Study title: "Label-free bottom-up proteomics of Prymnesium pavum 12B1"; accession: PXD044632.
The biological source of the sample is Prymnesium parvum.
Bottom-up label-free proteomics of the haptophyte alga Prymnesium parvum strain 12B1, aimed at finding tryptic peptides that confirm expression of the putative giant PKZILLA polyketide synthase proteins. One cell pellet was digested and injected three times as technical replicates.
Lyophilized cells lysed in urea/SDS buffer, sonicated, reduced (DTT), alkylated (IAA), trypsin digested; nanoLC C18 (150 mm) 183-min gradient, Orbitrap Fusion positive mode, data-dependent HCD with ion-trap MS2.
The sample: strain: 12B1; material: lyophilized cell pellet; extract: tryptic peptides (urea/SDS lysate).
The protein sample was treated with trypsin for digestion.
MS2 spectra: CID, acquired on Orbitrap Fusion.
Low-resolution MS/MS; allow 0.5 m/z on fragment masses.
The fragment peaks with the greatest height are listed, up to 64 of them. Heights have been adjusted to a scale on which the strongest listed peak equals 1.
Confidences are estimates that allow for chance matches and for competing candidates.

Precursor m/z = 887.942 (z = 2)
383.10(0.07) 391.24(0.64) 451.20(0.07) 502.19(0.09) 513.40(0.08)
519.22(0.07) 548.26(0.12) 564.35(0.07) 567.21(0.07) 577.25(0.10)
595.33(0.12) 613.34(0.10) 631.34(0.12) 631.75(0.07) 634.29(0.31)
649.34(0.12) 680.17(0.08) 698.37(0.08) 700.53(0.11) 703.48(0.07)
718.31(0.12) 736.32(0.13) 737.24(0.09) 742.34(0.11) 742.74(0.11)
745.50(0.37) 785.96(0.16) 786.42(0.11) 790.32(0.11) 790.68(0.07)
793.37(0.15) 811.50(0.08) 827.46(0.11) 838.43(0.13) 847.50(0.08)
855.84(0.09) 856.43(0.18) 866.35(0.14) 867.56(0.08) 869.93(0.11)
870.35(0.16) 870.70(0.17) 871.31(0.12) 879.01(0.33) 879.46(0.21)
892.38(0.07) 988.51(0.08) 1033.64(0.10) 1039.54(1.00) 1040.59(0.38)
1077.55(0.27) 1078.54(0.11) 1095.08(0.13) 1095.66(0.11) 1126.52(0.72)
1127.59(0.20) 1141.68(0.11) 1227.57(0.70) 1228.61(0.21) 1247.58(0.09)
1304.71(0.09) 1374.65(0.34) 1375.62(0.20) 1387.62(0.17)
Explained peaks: {"b_4-H2O": 383.10, "y_3-H2O": 391.24, "b_5": 548.26, "y_5-H2O": 577.25, "y_5": 595.33, "b_6-H2O": 631.34, "b_6": 649.34, "b_7-H2O": 718.31, "b_7": 736.32, "y_6": 742.34, "y_15²⁺": 838.43, "parent-H2O²⁺": 879.01, "b_10": 1033.64, "y_9": 1039.54, "y_9 M+1": 1040.59, "y_10": 1126.52, "y_10 M+1": 1127.59, "y_11": 1227.57, "y_11 M+1": 1228.61, "y_12": 1374.65, "y_12 M+1": 1375.62}
Candidates:
  VSTLFTSPAEFEGYVK (almost certain)
Theoretical neutral mass: 1773.8825 Da | Bonds covered: 7 of 15 | Species: Prymnesium parvum